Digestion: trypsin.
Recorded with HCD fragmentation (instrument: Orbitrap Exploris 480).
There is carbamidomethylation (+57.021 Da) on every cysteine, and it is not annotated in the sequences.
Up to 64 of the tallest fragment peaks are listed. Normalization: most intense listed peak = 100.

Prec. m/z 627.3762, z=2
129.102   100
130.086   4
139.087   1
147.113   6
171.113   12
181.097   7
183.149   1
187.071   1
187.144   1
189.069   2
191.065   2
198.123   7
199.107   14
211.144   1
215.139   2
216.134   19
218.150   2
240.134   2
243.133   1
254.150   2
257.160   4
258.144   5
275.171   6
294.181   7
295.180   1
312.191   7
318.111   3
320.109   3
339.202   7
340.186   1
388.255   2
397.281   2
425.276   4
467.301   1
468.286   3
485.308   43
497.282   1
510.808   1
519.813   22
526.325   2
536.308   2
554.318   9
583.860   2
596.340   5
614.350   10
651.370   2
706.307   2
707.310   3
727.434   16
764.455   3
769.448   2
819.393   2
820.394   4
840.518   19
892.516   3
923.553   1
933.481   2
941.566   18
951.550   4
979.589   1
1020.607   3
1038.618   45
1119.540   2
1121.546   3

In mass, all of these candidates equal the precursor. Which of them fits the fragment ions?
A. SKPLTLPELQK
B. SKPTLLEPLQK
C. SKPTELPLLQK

B

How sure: almost certain
Matched peaks:
  129.10 y1-H2O
  1038.62 y9
  485.31 y4
  519.81 y9²⁺
  840.52 y7
  216.13 b2
  941.57 y8
  727.43 y6
  199.11 b2-NH3
  614.35 y5
  554.32 b10²⁺
  312.19 b6-NH3²⁺
  339.20 int. PLQ
  198.12 b2-H2O
  147.11 y1
  275.17 y2
  596.34 y5-H2O
  258.14 y2-NH3
  425.28 int. PTLL
  257.16 y2-H2O
  130.09 y1-NH3
  1020.61 y9-H2O
  651.37 int. PTLLEP
  215.14 int. TL
  769.45 b7
  583.86 y10²⁺
  388.26 y3
  183.15 int. PL-CO
  187.14 int. TL-CO
  211.14 int. PL
  243.13 int. LE
  510.81 y9-H2O²⁺
  295.18 b3-H2O
  340.19 int. LEP
  923.55 y8-H2O
  979.59 b9